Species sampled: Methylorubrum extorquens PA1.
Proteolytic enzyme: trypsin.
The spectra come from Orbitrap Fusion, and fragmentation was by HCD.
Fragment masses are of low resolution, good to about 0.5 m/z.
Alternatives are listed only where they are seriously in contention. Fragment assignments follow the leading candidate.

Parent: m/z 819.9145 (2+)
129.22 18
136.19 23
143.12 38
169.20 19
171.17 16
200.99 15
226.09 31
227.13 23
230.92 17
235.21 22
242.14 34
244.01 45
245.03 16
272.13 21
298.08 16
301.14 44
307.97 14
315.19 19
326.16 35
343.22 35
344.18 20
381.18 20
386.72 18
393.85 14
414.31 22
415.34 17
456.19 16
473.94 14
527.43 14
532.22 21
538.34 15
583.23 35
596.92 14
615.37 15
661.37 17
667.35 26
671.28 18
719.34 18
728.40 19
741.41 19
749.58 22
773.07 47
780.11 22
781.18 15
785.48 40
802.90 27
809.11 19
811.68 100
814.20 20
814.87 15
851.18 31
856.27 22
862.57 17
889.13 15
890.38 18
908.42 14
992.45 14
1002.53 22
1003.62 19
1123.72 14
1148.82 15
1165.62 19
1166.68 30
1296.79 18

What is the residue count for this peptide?
It contains 14 residues.

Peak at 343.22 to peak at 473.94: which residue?
With a residue mass of 131.04, methionine (M) matches the gap of 130.72.

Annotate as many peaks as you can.
301.14 [y3], 414.31 [y4], 527.43 [y5], 1002.53 [y9], 1165.62 [y10], 583.23 [y10 2+], 1296.79 [y11], 343.22 [b3], 473.94 [b4], 326.16 [b3-NH3], 456.19 [b4-H2O], 315.19 [a3], 226.09 [b2-H2O or y2-H2O], 244.01 [b2 or y2], 811.68 [precursor-NH3 2+], 136.19 [Y immonium]

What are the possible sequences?
QDVMYNDFVLIGPK (0.99)

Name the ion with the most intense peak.
For m/z 811.68, the assignment is precursor-NH3 2+: the whole peptide after loss of ammonia.

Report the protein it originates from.
Molybdate or tungstate transport (modB, A0A2N9AQE1), residues 102 to 115; it is shared, with other genes numbering 2.